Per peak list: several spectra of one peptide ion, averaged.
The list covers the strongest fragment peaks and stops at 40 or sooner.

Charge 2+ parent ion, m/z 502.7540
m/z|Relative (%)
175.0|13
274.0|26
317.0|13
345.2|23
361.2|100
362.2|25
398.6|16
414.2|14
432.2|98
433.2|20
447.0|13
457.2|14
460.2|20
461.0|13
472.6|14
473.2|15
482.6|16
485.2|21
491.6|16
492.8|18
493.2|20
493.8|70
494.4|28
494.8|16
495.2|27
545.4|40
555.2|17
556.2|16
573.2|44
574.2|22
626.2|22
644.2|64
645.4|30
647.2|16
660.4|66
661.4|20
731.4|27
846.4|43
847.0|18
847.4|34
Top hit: ASDADLASVR, high, 99%
Molecular formula: C40H69N13O17
Fragment matches: 175.0 (y1) | 361.2 (y3) | 432.2 (y4) | 545.4 (y5) | 660.4 (y6) | 846.4 (y8) | 345.2 (b4) | 460.2 (b5) | 573.2 (b6) | 644.2 (b7) | 414.2 (y4-H2O) | 555.2 (b6-H2O) | 626.2 (b7-H2O) | 317.0 (a4) | 274.0 (b3 or y2) | 731.4 (y7 or b8) | 493.8 (precursor-H2O(2+)) | 362.2 (y3 M+1) | 433.2 (y4 M+1) | 661.4 (y6 M+1)

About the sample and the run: Species sampled: Danio rerio. Fragmentation type: CID. Expect fragment mass errors of up to 0.5 m/z.